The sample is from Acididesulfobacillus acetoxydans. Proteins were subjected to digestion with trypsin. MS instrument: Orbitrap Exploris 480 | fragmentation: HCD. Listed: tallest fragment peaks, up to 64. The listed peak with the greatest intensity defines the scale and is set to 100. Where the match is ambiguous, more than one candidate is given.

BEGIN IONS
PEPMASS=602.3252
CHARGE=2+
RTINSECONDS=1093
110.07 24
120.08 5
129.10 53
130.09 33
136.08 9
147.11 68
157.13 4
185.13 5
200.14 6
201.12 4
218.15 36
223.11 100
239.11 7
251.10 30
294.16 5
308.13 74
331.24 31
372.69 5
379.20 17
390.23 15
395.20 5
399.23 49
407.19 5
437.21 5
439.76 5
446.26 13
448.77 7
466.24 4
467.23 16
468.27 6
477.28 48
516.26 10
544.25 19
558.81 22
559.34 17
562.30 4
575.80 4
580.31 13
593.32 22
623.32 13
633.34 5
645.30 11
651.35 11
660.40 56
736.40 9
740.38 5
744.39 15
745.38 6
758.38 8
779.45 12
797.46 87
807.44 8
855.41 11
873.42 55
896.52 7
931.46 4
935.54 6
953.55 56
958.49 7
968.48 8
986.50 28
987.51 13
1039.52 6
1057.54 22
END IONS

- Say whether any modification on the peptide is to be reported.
  No, there is none to report.

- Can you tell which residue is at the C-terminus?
  Lysine (K).

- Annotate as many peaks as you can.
  147.11  y1
218.15  y2
331.24  y3
446.26  y4
559.34  y5
660.40  y6
797.46  y7
399.23  y7^2+
896.52  y8
448.77  y8^2+
953.55  y9
477.28  y9^2+
558.81  y10^2+
251.10  b2
308.13  b3
407.19  b4
544.25  b5
645.30  b6
758.38  b7
873.42  b8
437.21  b8^2+
986.50  b9
1057.54  b10
129.10  y1-18
130.09  y1-17
200.14  y2-18
201.12  y2-17
779.45  y7-18
390.23  y7-18^2+
439.76  y8-18^2+
935.54  y9-18
468.27  y9-18^2+
740.38  b7-18
855.41  b8-18
968.48  b9-18
223.11  a2
379.20  a4
516.26  a5
593.32  precursor-18^2+
157.13  internal-LA-28
185.13  internal-LA
239.11  internal-HT
294.16  internal-GVH
395.20  internal-GVHT
467.23  internal-HTLD
110.07  imm H
136.08  imm Y

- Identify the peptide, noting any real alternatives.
  * SYGVHTLDLAK (prob. 99%)

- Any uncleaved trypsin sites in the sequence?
  No site was missed.

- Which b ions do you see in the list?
  b2, b3, b4, b5, b6, b7, b8, b9 and b10.

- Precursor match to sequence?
  The m/z should be 602.3220 in theory, so the error is +5.2 ppm.